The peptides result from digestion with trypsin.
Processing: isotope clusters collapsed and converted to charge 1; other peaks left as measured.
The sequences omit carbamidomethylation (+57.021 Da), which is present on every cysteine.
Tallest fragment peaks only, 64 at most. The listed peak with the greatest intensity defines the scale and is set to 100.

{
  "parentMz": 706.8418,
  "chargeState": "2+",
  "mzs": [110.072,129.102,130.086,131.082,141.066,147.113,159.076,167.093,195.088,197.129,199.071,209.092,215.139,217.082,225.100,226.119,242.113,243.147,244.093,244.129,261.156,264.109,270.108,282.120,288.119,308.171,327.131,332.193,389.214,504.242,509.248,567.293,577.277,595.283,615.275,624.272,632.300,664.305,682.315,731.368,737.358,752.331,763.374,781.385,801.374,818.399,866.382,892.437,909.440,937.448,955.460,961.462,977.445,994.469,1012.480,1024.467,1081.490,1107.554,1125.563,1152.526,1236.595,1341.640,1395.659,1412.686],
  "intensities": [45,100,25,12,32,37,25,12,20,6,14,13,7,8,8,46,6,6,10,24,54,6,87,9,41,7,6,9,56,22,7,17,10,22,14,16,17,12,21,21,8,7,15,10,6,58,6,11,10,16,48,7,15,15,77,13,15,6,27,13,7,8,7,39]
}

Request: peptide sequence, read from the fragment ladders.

From precursor m/z 706.8418 and charge 2+, the neutral mass comes to 1411.669 Da.

In the y series, reading runs from the C-terminus and begins at water plus a proton (19.018):
y1 147.113: +128.095 = K
y2 261.156: +114.043 = N
y3 332.193: +71.037 = A
y4 389.214: +57.021 = G
y5 504.242: +115.028 = D
y6 632.300: +128.058 = Q
y7 731.368: +99.068 = V
y8 818.399: +87.031 = S
y9 955.460: +137.061 = H
y10 1012.480: +57.020 = G
y11 1125.563: +113.083 = L/I
y13 1341.640: +216.077 = a gap (could be D + T, or E + S, in either order)
From the final y ion to the full peptide (MH+): 71.04 = A

Stepping through the b ions from the N-terminus, beginning from a proton (1.007):
b2 159.076: +158.069 = a gap (could be A + S, or G + T, in either order)
b3 288.119: +129.043 = E
b ion 595.283: +307.164 = a gap, not read here
b ion 682.315: +87.032 = S
b ion 781.385: +99.070 = V
b ion 909.440: +128.055 = Q
b ion 1024.467: +115.027 = D
b ion 1081.490: +57.023 = G
b ion 1152.526: +71.036 = A
Last b ion to MH+ minus water: 242.14 = a gap (could be E + L/I, or K + N, in either order)

Between the cleavages of b 159.076 and y 1341.640, by the precursor mass: 87.03 = S

The matched peptide is ASEIGHSVQDGANK, calculated mass 1411.669 Da. These steps cannot tell L from I.

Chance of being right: 99%
Assignments: 110.072: imm(H), 129.102: y1-H2O+, 130.086: y1-NH3+, 131.082: a2+, 141.066: b2-H2O+, 147.113: y1+, 159.076: b2+, 167.093: int. GH-CO, 195.088: int. GH, 199.071: int. SE-H2O, 217.082: int. SE, 225.100: int. HS, 243.147: y2-H2O+, 244.093: int. QD, 244.129: y2-NH3+, 261.156: y2+, 264.109: int. GHS-H2O, 270.108: b3-H2O+, 282.120: int. GHS, 288.119: b3+, 308.171: int. IGH, 332.193: y3+, 389.214: y4+, 504.242: y5+, 577.277: b6-H2O+, 595.283: b6+, 615.275: y6-NH3+, 632.300: y6+, 664.305: b7-H2O+, 682.315: b7+, 731.368: y7+, 763.374: b8-H2O+, 781.385: b8+, 801.374: y8-NH3+, 818.399: y8+, 909.440: b9+, 937.448: y9-H2O+, 955.460: y9+, 994.469: y10-H2O+, 1012.480: y10+, 1024.467: b10+, 1081.490: b11+, 1107.554: y11-H2O+, 1125.563: y11+, 1152.526: b12+, 1236.595: y12-H2O+, 1341.640: y13+